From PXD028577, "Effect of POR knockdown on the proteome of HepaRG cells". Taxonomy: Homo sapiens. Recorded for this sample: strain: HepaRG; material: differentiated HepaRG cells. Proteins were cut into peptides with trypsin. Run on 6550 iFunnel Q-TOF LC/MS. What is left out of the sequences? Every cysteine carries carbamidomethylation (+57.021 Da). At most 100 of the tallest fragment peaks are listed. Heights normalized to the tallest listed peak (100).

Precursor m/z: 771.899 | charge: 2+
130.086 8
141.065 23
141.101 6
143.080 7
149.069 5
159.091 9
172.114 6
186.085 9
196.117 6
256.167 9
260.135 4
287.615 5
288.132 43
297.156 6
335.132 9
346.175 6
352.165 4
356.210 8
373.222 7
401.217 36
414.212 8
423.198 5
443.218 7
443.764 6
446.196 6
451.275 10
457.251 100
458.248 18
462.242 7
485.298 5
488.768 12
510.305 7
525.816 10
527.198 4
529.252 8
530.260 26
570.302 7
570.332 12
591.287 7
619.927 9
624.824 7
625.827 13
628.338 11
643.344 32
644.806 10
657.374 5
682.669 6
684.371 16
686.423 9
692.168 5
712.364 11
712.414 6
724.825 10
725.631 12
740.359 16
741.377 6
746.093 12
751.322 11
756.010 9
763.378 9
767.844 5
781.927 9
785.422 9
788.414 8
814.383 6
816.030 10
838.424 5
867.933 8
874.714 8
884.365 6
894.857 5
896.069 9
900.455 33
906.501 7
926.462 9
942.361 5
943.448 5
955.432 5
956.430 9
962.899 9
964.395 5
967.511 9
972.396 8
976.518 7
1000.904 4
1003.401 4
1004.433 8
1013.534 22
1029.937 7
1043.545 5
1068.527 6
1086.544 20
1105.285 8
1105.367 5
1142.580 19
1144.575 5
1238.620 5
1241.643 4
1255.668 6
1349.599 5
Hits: {"(+43.01)-PFLELDTNLPANR": "moderate"}
Fragment matches: y4 = 457.251, b2 = 288.132, b3 = 401.217, y8 = 900.455, b5 = 643.344, b4 = 530.260, b1 = 141.065, y9 = 1013.534, b9 = 1086.544, y10 = 1142.580, b6-H2O = 740.359, y6 = 684.371, y5 = 570.332, y11++ = 628.338, internal-AN = 186.085, y7 = 785.422, b8-NH3 = 956.430, precursor-NH3++ = 763.378, a3 = 373.222, y11 = 1255.668, b9-H2O = 1068.527, y11-NH3 = 1238.620, a2 = 260.135